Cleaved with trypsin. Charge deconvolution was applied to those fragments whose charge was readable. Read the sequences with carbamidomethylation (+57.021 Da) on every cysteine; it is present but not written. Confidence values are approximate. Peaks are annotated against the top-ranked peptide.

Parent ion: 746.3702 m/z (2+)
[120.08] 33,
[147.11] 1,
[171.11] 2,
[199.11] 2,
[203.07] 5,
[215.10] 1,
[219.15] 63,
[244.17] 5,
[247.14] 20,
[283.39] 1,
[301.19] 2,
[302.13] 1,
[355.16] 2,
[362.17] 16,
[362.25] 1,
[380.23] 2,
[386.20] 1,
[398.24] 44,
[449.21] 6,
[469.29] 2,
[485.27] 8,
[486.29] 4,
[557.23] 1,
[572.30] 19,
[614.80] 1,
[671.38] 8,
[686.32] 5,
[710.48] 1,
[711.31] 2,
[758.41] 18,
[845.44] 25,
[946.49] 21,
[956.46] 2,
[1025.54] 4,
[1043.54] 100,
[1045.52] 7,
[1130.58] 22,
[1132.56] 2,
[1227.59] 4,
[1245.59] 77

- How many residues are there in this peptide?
  Length: 15 residues.

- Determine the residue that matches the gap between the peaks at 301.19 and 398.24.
  The separation is 97.05, consistent with proline (P) at residue mass 97.05.

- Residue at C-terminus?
  The residue is lysine (K).

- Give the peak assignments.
  120.08 [F immonium], 147.11 [y1], 171.11 [int PT-CO], 199.11 [int PT], 203.07 [int DS], 215.10 [int VD], 219.15 [a2], 244.17 [y2], 247.14 [b2], 301.19 [y3], 302.13 [int VDS], 362.17 [b3], 398.24 [y4], 449.21 [b4], 485.27 [y5], 572.30 [y6], 671.38 [y7], 758.41 [y8], 845.44 [y9], 946.49 [y10], 1025.54 [y11-H2O], 1043.54 [y11], 1130.58 [y12], 1227.59 [y13-H2O], 1245.59 [y13]

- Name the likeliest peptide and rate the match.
  FVDSPTSSVSSPGPK
Certainty: 99%

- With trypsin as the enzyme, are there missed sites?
  The peptide contains none.